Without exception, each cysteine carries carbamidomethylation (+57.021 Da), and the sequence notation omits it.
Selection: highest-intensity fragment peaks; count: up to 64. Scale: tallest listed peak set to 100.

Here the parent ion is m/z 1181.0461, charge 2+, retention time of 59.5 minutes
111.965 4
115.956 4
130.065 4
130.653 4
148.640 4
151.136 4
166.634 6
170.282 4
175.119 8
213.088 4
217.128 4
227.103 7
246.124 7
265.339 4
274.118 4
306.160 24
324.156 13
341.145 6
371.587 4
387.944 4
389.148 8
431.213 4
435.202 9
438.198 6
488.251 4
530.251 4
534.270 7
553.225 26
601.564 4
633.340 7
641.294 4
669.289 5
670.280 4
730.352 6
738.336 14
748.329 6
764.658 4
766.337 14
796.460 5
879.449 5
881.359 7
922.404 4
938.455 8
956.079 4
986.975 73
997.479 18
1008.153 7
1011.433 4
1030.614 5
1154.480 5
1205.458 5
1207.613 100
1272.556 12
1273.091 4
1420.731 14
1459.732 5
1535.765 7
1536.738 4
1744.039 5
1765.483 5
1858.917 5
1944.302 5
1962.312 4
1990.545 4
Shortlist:
* SWDPPENDGGVPISNYVVEMR, probability 0.99
Mass error: +1.4 ppm; Intensity explained: 62%; Neutral mass: 2360.078 Da
Ion assignments: 175.12 [y1], 213.09 [int DP], 227.10 [int PE], 246.12 [a2], 274.12 [b2], 306.16 [y2], 324.16 [int PPE], 341.15 [int PEN], 389.15 [b3], 435.20 [y3], 438.20 [int PPEN], 534.27 [y4], 553.23 [int PPEND], 633.34 [y5], 938.46 [y17²⁺], 986.98 [y18²⁺], 997.48 [y8], 1154.48 [b11], 1207.61 [y10], 1420.73 [y13], 1535.77 [y14]

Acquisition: Species of origin: Homo sapiens. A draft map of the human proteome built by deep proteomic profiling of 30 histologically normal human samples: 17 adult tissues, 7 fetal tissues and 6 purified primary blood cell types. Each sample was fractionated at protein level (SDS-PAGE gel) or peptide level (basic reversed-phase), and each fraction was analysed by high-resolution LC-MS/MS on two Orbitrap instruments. Fragmentation | HCD.